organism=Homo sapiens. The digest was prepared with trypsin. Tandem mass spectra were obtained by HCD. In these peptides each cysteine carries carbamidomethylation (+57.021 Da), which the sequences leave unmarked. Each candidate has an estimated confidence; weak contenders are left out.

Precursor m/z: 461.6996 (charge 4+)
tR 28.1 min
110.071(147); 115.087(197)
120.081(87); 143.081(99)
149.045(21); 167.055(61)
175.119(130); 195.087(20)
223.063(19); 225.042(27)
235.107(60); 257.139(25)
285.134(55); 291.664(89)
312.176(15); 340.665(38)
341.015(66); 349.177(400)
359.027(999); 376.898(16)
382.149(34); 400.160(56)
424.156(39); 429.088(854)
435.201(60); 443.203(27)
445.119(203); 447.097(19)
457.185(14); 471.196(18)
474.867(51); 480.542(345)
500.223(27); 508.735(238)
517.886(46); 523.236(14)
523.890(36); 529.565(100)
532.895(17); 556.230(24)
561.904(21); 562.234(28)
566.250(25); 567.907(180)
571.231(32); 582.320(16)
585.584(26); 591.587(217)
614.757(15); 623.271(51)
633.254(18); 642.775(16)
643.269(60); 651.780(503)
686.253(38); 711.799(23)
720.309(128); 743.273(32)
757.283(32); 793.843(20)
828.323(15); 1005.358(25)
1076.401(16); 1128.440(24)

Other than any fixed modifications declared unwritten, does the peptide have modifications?
Yes. What should be reported: deamidation on N11.

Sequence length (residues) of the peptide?
Length: 16 residues.

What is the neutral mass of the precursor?
Evaluating 4 × (m/z − 1.00728) gives 1842.769 Da.

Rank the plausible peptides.
AADFHGNDFGN[Deamidated]DRNHR - almost certain

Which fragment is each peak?
651.780 y11(2+), 349.177 y5(2+), 480.542 y12(3+), 508.735 y8(2+), 591.587 y15(3+), 115.087 a2, 567.907 y14(3+), 110.071 imm(H), 175.119 y1, 720.309 y12(2+), 529.565 y13(3+), 143.081 b2, 291.664 y4(2+), 120.081 imm(F), 435.201 y7(2+), 643.269 y11-NH3(2+), 400.160 internal-DFH, 285.134 internal-FH, 623.271 y10(2+), 424.156 internal-HGND, 340.665 y5-NH3(2+), 500.223 y8-NH3(2+), 257.139 internal-FH-CO, 566.250 y9(2+), 711.799 y12-NH3(2+), 195.087 internal-HG, 793.843 y13(2+), 471.196 internal-ADFH, 642.775 y11-H2O(2+), 582.320 y4, 312.176 y2, 828.323 b8, 614.757 y10-NH3(2+), 523.236 internal-DRNH, 457.185 internal-DFHG

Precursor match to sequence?
The computed m/z is 461.7018; the error is therefore -4.8 ppm.

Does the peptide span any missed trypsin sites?
1, namely after R13.